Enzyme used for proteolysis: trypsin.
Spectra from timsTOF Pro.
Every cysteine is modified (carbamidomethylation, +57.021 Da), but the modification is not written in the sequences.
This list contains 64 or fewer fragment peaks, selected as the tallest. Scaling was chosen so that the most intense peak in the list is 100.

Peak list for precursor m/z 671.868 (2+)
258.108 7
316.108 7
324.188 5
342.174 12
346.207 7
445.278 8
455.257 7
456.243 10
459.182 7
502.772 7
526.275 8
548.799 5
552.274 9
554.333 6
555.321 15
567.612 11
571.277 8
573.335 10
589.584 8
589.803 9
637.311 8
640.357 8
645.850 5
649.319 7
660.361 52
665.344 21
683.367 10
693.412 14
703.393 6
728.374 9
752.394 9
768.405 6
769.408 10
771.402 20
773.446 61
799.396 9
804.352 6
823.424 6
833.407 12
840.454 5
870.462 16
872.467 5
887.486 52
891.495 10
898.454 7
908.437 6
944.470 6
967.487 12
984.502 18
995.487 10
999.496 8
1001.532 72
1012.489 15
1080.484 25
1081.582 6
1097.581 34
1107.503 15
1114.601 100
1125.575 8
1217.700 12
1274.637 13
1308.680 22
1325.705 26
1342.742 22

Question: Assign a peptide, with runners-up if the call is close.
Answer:
#1 EVINNLSQVAQK: 99%

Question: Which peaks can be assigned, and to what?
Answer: 346.207 -> y3, 445.278 -> y4, 573.335 -> y5, 660.361 -> y6, 773.446 -> y7, 887.486 -> y8, 1001.532 -> y9, 1114.601 -> y10, 456.243 -> b4, 683.367 -> b6, 898.454 -> b8, 870.462 -> y8-NH3, 984.502 -> y9-NH3, 1097.581 -> y10-NH3, 548.799 -> y10-H2O(2+), 324.188 -> b3-H2O, 552.274 -> b5-H2O, 752.394 -> b7-H2O, 342.174 -> internal INN, 455.257 -> internal INNL

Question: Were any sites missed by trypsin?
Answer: None.